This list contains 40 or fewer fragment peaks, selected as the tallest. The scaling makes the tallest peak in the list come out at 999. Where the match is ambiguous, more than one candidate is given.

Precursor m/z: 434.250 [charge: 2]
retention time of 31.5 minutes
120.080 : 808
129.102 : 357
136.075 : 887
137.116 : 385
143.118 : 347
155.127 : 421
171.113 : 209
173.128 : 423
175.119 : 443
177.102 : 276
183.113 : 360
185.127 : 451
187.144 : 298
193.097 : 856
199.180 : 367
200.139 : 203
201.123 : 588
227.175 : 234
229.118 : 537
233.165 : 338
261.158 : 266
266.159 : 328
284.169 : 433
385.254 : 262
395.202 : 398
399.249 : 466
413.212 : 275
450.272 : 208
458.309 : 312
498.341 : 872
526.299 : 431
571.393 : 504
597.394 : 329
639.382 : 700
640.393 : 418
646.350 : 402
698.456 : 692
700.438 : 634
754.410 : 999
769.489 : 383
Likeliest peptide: LDLLEEK(+8.01)
Est. probability: 99%
PTMs: a heavy SILAC label on K7
Molecular formula: C32[13C]6H66N6[15N]2O14
Theoretical neutral mass: 866.4840 Da
Intensity explained: 30%
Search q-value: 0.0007
Protein match: Acetyl-CoA carboxylase 1 (ACACA, Q13085)
Position in protein: 39-45
Species: Homo sapiens
Precursor neutral mass: 866.485 Da
Residues whose order the peaks leave open: none
Matched peaks:
120.080 : 808 [n/a]
129.102 : 357 [n/a]
136.075 : 887 [n/a]
137.116 : 385 [y1-H2O]
143.118 : 347 [n/a]
155.127 : 421 [y1]
171.113 : 209 [n/a]
173.128 : 423 [n/a]
175.119 : 443 [n/a]
177.102 : 276 [n/a]
183.113 : 360 [n/a]
185.127 : 451 [n/a]
187.144 : 298 [n/a]
193.097 : 856 [n/a]
199.180 : 367 [n/a]
200.139 : 203 [n/a]
201.123 : 588 [a2]
227.175 : 234 [n/a]
229.118 : 537 [b2]
233.165 : 338 [n/a]
261.158 : 266 [n/a]
266.159 : 328 [y2-H2O]
284.169 : 433 [y2]
385.254 : 262 [n/a]
395.202 : 398 [y3-H2O]
399.249 : 466 [n/a]
413.212 : 275 [y3]
450.272 : 208 [n/a]
458.309 : 312 [n/a]
498.341 : 872 [n/a]
526.299 : 431 [y4]
571.393 : 504 [n/a]
597.394 : 329 [n/a]
639.382 : 700 [y5]
640.393 : 418 [n/a]
646.350 : 402 [n/a]
698.456 : 692 [n/a]
700.438 : 634 [n/a]
754.410 : 999 [y6]
769.489 : 383 [n/a]

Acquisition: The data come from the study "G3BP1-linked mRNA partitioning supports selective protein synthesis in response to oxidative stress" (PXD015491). The sample was prepared from Homo sapiens. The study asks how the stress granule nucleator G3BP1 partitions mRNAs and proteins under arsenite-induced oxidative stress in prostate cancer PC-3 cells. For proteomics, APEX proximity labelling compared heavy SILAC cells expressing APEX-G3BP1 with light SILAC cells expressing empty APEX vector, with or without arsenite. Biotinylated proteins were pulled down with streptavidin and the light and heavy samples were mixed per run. Recorded for this sample: strain: PC-3; material: cells; extract: streptavidin pull-down of APEX-biotinylated proteins; silac mix: light empty-vector APEX control and heavy APEX-G3BP1. Protein digestion was performed with trypsin. Instrument: Orbitrap Fusion Lumos; fragmentation: HCD.